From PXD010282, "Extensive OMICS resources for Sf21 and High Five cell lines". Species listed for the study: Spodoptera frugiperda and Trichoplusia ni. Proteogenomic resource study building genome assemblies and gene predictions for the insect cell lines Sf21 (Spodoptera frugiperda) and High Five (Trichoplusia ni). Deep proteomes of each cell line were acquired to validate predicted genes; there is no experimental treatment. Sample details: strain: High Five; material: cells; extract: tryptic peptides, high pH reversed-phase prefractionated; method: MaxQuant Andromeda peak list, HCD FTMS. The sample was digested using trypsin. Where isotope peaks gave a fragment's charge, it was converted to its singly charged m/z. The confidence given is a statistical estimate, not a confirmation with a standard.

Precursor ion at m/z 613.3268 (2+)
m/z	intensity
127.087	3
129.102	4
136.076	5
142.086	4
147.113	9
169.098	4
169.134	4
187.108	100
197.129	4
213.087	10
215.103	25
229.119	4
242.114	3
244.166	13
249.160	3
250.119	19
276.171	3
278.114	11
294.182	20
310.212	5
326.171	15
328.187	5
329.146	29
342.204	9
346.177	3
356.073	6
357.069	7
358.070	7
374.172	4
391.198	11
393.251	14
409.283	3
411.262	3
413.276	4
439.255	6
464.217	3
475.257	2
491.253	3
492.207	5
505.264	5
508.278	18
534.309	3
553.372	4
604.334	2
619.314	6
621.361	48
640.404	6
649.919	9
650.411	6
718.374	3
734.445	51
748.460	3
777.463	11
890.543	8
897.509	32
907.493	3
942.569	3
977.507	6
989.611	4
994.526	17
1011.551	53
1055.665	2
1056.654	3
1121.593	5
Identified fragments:
129.102 y1-H2O
136.076 imm. Y
147.113 y1
187.108 a2
215.103 b2
229.119 internal LD
250.119 internal NY-CO
276.171 y2-H2O
278.114 internal NY
294.182 y2
328.187 internal LDV
329.146 b3
342.204 internal ILD
391.198 internal NYI
393.251 y3
464.217 a4
475.257 internal LDVF
491.253 y4-NH3
492.207 b4
505.264 internal YILD
508.278 y4
604.334 y5-NH3
621.361 y5
718.374 b6
734.445 y6
897.509 y7
994.526 y8-NH3
1011.551 y8
Leading candidate: DVNYILDVFK [99%]
Precursor mass error: +0.0 ppm
Bond coverage: 8 of 9
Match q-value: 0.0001
From protein: Uncharacterized protein LOC113503217 isoform X2 (LOC113503217, A0A7E5WJN7)
Residues: 56-65
Residues whose order the peaks leave open: D1-V2